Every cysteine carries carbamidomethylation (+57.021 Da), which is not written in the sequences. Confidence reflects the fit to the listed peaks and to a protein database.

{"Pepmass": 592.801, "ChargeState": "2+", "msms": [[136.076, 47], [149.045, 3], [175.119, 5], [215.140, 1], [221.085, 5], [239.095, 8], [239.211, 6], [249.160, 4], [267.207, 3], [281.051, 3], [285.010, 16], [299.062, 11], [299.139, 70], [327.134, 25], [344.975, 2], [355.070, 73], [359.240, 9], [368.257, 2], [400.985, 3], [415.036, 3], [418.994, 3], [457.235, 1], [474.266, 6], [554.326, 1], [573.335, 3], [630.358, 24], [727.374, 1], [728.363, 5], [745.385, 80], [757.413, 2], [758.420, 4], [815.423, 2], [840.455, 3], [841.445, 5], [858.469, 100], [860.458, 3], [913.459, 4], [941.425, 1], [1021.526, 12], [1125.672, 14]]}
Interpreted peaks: 175.12 y1+; 359.24 y3+; 474.27 y4+; 573.34 y5+; 630.36 y6+; 745.39 y7+; 858.47 y8+; 1021.53 y9+; 327.13 b2+; 457.24 y4-NH3+; 727.37 y7-H2O+; 728.36 y7-NH3+; 840.46 y8-H2O+; 841.45 y8-NH3+; 299.14 a2+; 136.08 imm(Y)
Best hit: YYLN[+0.9840]GVDALR 99%
Mods: deamidation on N4
Elemental formula: C54H81N13O17
Calculated monoisotopic mass: 1183.5873 Da
Share of listed intensity explained: 69%
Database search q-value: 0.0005
Observed mass: 1183.587 Da
Order taken from the database: A8-L9

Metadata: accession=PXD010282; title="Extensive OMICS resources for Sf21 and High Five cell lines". The study covers Spodoptera frugiperda and Trichoplusia ni. Sample conditions: strain: High Five; material: cells; extract: tryptic peptides, high pH reversed-phase prefractionated; method: MaxQuant Andromeda peak list, HCD FTMS. Digestion protease: trypsin. Fragment m/z values are singly charged equivalents where a charge could be assigned, and as recorded otherwise.